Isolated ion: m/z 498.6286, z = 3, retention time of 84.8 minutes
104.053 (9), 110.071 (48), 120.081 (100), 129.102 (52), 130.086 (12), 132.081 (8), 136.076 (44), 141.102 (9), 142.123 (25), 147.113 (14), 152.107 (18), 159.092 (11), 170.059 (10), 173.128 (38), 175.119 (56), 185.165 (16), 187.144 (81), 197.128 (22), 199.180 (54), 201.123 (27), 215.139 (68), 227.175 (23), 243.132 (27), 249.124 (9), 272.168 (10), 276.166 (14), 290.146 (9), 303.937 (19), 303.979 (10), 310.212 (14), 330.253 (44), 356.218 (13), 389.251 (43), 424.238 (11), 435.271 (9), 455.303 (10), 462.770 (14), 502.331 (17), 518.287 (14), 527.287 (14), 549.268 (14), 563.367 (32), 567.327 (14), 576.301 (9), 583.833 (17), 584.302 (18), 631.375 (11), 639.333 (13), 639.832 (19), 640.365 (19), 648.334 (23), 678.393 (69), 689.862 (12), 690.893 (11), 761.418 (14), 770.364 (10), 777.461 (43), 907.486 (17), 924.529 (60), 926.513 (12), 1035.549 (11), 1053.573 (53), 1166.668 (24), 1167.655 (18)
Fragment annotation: y1 +K 147.113; y4 +FLR 563.367; y5 +D 678.393; y6 +V 777.461; y7 +F 924.529; y7 2+ 462.770; y8 +E 1053.573; y8 2+ 527.287; y9 +L 1166.668; y9 2+ 583.833; y11 2+ +TL 690.893; b2 +LT 215.139; y1-H2O 129.102; y1-NH3 130.086; y8-H2O 2+ 518.287; y10-H2O 2+ 631.375; b2-H2O 197.128; b3-H2O 310.212; a2 187.144; LL-CO internal 199.180; LL internal 227.175; LE internal 243.132; LLE internal 356.218; Imm-F 120.081
Call: LTLLEFVDFLRK 0.99
Modifications: none
Chemical formula: C72H116N16O18
Calculated mass: 1492.8654 Da
Mass error: -0.9 ppm
Explained intensity: 53%
Bond coverage: 9 of 11
From protein: 1-phosphatidylinositol 4,5-bisphosphate phosphodiesterase delta-4 (Plcd4, Q8K3R3)

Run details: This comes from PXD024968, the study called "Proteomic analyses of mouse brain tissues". Sample species: Mus musculus. Protease for the digest: trypsin. MS instrument: Q Exactive HF | fragmentation: HCD.